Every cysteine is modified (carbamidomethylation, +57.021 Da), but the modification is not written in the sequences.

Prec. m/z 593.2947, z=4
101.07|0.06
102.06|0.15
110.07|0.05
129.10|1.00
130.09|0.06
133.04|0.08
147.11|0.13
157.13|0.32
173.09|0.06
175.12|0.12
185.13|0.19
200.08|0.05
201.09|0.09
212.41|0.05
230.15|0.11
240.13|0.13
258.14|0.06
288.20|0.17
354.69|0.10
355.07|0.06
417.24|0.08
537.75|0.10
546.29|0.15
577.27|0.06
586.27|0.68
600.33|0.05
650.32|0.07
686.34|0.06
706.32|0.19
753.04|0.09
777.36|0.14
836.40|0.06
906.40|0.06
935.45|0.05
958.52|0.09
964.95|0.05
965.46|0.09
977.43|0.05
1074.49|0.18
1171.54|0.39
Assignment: LAEKEQAEATKPPAEACEELR
Reliability: almost certain, 99%
PTMs: only the fixed ones
Calculated mass: 2369.1533 Da
Error: -1.5 ppm
Share of listed intensity explained: 70%
Bonds covered: 16 of 20
Source protein: Ankycorbin (Rai14, Q9EP71)
Protein positions: 560-580
Protein's organism: Mus musculus
Measured neutral mass: 2369.150 Da
Labelled peaks: 101.07 (immonium Q), 102.06 (immonium E), 133.04 (immonium C(cam)), 157.13 (a(2)), 173.09 (int(AT)), 175.12 (y(1)), 185.13 (b(2)), 201.09 (int(AE)), 230.15 (int(TK)), 240.13 (int(EK-H2O)), 258.14 (int(EK)), 288.20 (y(2)), 417.24 (y(3)), 537.75 (y(9)^2+), 546.29 (y(4)), 577.27 (y(10)-H2O^2+), 586.27 (y(10)^2+), 650.32 (y(11)^2+), 686.34 (y(18)^3+), 706.32 (y(5)), 753.04 (y(20)^3+), 777.36 (y(6)), 836.40 (y(15)^2+), 906.40 (y(7)), 964.95 (y(17)^2+), 965.46 (y(17)^2+ M+1), 977.43 (y(8)), 1074.49 (y(9)), 1171.54 (y(10))

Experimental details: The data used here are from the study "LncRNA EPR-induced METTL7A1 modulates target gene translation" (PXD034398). Sample source (organism): Mus musculus. Cleavage enzyme: trypsin. Source instrument: Q Exactive.